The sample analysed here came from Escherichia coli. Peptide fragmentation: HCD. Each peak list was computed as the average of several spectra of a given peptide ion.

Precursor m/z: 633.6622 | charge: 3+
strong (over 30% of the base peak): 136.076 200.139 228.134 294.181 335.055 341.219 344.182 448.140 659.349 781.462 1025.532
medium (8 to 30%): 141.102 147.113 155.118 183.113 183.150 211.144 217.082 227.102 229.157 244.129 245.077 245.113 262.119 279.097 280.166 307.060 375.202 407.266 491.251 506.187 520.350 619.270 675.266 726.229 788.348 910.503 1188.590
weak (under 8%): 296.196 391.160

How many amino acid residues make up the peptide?
The peptide is 15 residues long.

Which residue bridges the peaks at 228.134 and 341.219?
The step is 113.085; leucine or isoleucine (L/I) has residue mass 113.084 and matches it.

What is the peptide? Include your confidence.
- NILPC[Carbamidomethyl]LYDEFNIIFK 0.99

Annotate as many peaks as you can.
147.11: y1, 294.18: y2, 407.27: y3, 520.35: y4, 781.46: y6, 910.50: y7, 1025.53: y8, 1188.59: y9, 228.13: b2, 341.22: b3, 200.14: a2, 183.15: int(LP-CO), 211.14: int(LP), 217.08: int(DE-CO), 245.08: int(DE), 262.12: int(FN), 279.10: int(YD), 375.20: int(FNI), 391.16: int(EFN), 506.19: int(DEFN), 136.08: Y immonium

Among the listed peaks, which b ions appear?
b2 and b3.